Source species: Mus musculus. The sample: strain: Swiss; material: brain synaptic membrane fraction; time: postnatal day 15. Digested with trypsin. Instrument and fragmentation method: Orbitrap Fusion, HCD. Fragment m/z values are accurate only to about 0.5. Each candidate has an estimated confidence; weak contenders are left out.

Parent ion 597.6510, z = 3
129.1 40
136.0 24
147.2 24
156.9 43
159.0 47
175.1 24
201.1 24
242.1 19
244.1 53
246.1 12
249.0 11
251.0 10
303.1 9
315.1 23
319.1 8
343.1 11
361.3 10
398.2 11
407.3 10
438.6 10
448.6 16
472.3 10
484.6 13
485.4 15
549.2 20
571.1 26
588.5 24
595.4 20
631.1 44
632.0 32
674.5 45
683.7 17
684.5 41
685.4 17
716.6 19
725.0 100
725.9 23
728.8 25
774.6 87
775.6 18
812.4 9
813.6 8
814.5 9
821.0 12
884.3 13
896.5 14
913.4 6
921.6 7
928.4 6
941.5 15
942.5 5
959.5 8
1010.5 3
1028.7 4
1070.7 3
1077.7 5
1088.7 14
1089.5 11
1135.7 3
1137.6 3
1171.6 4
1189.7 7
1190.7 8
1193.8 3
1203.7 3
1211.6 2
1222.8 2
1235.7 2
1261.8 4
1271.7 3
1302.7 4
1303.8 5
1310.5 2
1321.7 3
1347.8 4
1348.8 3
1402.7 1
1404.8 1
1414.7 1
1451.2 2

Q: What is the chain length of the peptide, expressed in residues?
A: Peptide length = 17 residues.

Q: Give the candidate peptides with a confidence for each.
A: SGVVTSATFEQPGRQVK (99%)

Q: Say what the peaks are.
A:
129.1 y1-H2O
147.2 y1
244.1 b3
246.1 y2
343.1 b4
595.4 y10++
631.1 y11++
674.5 y12++
684.5 y6
685.4 y6 iso1
725.0 y13++
774.6 y14++
812.4 y7
941.5 y8
942.5 y8 iso1
1070.7 y9-H2O
1088.7 y9
1089.5 y9 iso1
1171.6 y10-H2O
1189.7 y10
1261.8 b13
1347.8 y12
1348.8 y12 iso1

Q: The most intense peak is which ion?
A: The peak at m/z 725.0 is y13++: the last 13 residues (TSATFEQPGRQVK), charge 2+.